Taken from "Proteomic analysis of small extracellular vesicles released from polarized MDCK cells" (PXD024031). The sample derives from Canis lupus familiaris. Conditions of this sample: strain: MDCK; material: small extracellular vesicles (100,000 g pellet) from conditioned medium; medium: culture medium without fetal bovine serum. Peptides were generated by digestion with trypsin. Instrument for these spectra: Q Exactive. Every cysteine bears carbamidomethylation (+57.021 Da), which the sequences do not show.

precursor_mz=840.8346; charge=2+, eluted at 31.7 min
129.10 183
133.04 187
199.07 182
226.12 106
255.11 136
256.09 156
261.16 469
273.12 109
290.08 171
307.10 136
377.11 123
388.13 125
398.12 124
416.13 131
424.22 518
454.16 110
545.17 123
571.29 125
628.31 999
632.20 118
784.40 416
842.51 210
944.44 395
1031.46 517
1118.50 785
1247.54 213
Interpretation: EGSCESSCGVGFYNK
Certainty: 99%
PTMs: only the fixed ones | Elemental formula: C68H101N19O27S2 | Mass error: -0.5 ppm | Share of listed intensity explained: 82% | Bond coverage: 9 of 14 | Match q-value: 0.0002 | Precursor neutral mass: 1679.655 Da
Fragment matches: 261.16 = y2, 424.22 = y3, 571.29 = y4, 628.31 = y5, 784.40 = y7, 944.44 = y8, 1031.46 = y9, 1118.50 = y10, 1247.54 = y11, 129.10 = y1-18, 256.09 = b3-18, 416.13 = b4-18, 545.17 = b5-18, 632.20 = b6-18, 290.08 = internal-CE, 377.11 = internal-SCE, 133.04 = imm C(cam)